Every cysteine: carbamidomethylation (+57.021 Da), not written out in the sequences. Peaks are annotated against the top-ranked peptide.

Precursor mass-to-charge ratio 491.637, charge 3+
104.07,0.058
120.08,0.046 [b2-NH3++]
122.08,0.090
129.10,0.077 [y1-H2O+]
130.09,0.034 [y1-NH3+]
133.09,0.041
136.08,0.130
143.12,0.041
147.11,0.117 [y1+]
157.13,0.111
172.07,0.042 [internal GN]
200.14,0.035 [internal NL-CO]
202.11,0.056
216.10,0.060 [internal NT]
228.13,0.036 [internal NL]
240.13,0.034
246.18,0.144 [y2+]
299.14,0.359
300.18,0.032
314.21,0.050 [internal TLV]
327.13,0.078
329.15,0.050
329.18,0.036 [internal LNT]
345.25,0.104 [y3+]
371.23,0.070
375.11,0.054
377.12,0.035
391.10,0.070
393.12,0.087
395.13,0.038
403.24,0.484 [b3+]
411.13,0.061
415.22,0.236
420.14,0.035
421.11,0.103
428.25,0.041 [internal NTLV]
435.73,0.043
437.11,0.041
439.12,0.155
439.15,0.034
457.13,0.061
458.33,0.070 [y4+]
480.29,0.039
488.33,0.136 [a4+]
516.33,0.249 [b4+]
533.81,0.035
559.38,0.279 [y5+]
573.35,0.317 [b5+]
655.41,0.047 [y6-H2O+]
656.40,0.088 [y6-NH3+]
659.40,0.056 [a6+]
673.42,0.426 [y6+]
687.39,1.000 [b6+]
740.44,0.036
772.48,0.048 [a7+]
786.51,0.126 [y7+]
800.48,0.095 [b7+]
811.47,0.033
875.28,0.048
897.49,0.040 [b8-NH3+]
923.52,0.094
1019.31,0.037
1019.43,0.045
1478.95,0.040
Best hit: RVFIGNLNTLVVK (0.99)
Elemental formula: C68H117N19O17 | Calculated mass: 1471.8875 Da | Explained intensity: 62% | Measured neutral mass: 1471.889 Da | Order not fixed by the main ion series: R1-F3

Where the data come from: Organism(s): Homo sapiens. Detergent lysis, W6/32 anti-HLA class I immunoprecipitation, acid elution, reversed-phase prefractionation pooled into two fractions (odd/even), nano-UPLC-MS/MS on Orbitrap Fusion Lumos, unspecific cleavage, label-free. Sample preparation did not include digestion with a protease. Measured on Orbitrap Fusion Lumos.